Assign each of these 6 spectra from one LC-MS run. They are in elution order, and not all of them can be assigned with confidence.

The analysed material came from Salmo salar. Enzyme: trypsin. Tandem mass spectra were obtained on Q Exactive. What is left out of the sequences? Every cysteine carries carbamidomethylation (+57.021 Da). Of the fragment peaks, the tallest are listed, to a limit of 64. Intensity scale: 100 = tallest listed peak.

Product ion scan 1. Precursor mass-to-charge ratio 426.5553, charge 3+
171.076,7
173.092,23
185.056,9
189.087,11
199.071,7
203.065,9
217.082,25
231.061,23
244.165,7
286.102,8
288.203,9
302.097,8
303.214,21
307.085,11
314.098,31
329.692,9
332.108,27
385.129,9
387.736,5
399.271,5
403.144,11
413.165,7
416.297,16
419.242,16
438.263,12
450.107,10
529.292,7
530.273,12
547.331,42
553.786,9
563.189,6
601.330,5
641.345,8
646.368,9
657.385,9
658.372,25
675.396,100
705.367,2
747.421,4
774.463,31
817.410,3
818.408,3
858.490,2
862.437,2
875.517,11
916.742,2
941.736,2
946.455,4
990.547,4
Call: TADDTVQMIRK
P(correct): 99%
Runners-up: n/a
Molecular formula: C52H92N16O19S; Bond coverage: 8 of 10
Fragment ions: {"y5": 675.396, "y4": 547.331, "int. DDT-H2O": 314.098, "y6": 774.463, "int. DDT": 332.108, "int. DT": 217.082, "y5-NH3": 658.372, "int. DD": 231.061, "b2": 173.092, "y2": 303.214, "y3": 416.297, "y7^2": 438.263, "y7": 875.517, "b4": 403.144, "int. DT-CO": 189.087, "int. DD-CO": 203.065, "b4-H2O": 385.129, "y5-NH3^2": 329.692, "int. ADD": 302.097, "int. DT-H2O": 199.071, "int. QMIR": 529.292, "y3-NH3": 399.271, "y6^2": 387.736, "y8": 990.547, "y7-NH3": 858.490}

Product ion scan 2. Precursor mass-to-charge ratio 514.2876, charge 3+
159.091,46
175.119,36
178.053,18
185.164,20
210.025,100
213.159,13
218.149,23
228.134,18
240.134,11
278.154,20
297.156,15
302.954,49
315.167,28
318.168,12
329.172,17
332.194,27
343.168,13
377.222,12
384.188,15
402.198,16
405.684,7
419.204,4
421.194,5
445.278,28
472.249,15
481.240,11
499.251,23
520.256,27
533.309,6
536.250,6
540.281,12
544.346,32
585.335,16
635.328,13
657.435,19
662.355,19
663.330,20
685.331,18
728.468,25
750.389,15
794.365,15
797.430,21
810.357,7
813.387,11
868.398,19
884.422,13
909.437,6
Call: KGESPWQALVLNAK
P(correct): 99%
Runners-up: n/a
Molecular formula: C70H113N19O20; Bond coverage: 10 of 13; Protein match: Vitamin K-dependent protein C (proc, A0A1S3LUK3); Protein's organism: Salmo salar
Fragment ions: {"W immonium": 159.091, "y5": 544.346, "y4": 445.278, "b3": 315.167, "y3": 332.194, "y7": 728.468, "b5": 499.251, "y2": 218.149, "int. LV-CO": 185.164, "y6": 657.435, "b12^2": 662.355, "b6": 685.331, "int. LN": 228.134, "b4": 402.198, "b3-H2O": 297.156, "b4-H2O": 384.188, "int. LV": 213.159, "b6^2": 343.168, "b8": 884.422, "b10-NH3^2": 540.281, "b7": 813.387, "b5-H2O": 481.240}

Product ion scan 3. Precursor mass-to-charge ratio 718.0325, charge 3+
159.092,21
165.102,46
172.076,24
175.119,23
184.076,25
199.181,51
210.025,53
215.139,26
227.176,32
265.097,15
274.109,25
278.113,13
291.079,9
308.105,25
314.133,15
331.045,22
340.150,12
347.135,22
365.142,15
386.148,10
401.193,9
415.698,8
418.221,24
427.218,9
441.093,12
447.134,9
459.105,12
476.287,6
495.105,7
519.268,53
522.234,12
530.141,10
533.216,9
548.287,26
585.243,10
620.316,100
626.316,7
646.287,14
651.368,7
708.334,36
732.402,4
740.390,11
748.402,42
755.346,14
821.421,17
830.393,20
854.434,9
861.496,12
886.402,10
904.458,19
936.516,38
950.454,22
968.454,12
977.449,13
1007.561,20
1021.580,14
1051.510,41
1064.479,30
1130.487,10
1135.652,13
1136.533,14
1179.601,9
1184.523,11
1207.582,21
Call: DTKTEVEGLKTEISVMESR
P(correct): 90%
Runners-up: n/a
Molecular formula: C89H154N24O35S; Bond coverage: 8 of 18; Protein match: Complement C1q-like protein 2 (LOC106568124, A0A1S3LRM2); Protein's organism: Salmo salar
Fragment ions: {"y9": 1051.510, "y6": 708.334, "y1": 175.119, "y8": 950.454, "y16^2": 904.458, "y7": 821.421, "y4": 522.234, "y10": 1179.601}

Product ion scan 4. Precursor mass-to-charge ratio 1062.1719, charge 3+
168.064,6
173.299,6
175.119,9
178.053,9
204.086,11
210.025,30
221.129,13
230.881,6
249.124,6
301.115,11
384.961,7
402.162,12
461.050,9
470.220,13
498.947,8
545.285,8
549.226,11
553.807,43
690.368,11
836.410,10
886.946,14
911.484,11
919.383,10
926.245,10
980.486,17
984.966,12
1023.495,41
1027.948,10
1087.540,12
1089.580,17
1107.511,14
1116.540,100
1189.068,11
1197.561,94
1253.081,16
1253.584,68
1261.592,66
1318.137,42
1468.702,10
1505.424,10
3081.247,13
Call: FTGNEIQYGQSWTYECLPPRAPIGNER picked at isotope +1
P(correct): 80%
Runners-up: FTGDEIQYGQSWTYECLPPRAPIGNER (5%)
Fragment ions (top candidate): {"y20^2": 1197.561, "y21-NH3^2 isotope": 1253.584, "y21^2": 1261.592, "y10^2": 553.807, "y22^2": 1318.137, "y17^2": 1023.495, "y10-NH3": 1089.580, "y21-NH3^2": 1253.081, "y19-NH3^2": 1107.511, "y15^2": 886.946, "a2": 221.129, "y18^2": 1087.540, "int. TGNE": 402.162, "y12^2": 690.368, "y20-NH3^2": 1189.068, "int. GNE": 301.115, "b5": 549.226, "y14^2": 836.410, "y1": 175.119, "y10-NH3^2": 545.285, "b2": 249.124}

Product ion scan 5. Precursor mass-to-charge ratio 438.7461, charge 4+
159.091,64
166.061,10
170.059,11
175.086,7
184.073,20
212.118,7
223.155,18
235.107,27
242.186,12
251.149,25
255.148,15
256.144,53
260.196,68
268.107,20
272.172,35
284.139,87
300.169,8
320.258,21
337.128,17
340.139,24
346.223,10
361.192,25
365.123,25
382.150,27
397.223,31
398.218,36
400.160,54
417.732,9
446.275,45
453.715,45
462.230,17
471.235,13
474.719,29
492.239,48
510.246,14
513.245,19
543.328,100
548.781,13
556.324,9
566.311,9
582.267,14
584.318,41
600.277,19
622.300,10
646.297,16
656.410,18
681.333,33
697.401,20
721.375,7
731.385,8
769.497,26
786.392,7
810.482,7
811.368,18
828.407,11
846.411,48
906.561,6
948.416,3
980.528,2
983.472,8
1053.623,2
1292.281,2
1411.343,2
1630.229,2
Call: DFHISVFHLLPWLK
P(correct): 99%
Runners-up: n/a
Molecular formula: C88H126N20O18; Bond coverage: 10 of 13; Protein match: C3/C5 convertase (si:ch1073-280e3.1, A0A1S3NRD5); Protein's organism: Salmo salar
Fragment ions: {"y4": 543.328, "int. PW": 284.139, "y2": 260.196, "W immonium": 159.091, "b3": 400.160, "int. PW-CO": 256.144, "b8^2": 492.239, "b7": 846.411, "y3": 446.275, "int. FHI": 398.218, "b6-H2O": 681.333, "int. LPW": 397.223, "b3-H2O": 382.150, "a2": 235.107, "y6": 769.497, "int. HI": 251.149, "b5": 600.277, "b4": 513.245, "int. HI-CO": 223.155, "y5": 656.410, "b5-H2O": 582.267, "b9^2": 548.781, "int. SVFH": 471.235, "y2-H2O": 242.186, "b7-H2O": 828.407, "int. WL": 300.169, "b8": 983.472, "y7": 906.561, "y8": 1053.623}

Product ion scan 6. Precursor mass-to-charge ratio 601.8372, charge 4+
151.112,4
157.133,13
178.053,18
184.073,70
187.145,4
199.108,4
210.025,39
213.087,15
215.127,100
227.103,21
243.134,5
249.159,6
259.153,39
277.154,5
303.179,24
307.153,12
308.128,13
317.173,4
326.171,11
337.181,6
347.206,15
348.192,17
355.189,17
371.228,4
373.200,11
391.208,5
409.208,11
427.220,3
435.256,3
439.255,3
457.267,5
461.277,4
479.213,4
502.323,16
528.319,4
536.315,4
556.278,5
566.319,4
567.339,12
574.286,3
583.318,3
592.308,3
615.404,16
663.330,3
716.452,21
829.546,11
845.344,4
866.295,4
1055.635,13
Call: ALYLSDLPDLTFPEITILEIK
P(correct): 90%
Runners-up: n/a
Molecular formula: C114H182N22O34; Bond coverage: 8 of 20; Protein match: Apolipoprotein B-100 (apoba, A0A1S3SQ44); Protein's organism: Salmo salar
Fragment ions: {"y6": 716.452, "b3": 348.192, "y4": 502.323, "y5": 615.404, "y9": 1055.635, "a2": 157.133, "y7": 829.546, "y3-H2O": 371.228, "y9^2": 528.319, "b4": 461.277, "b6": 663.330}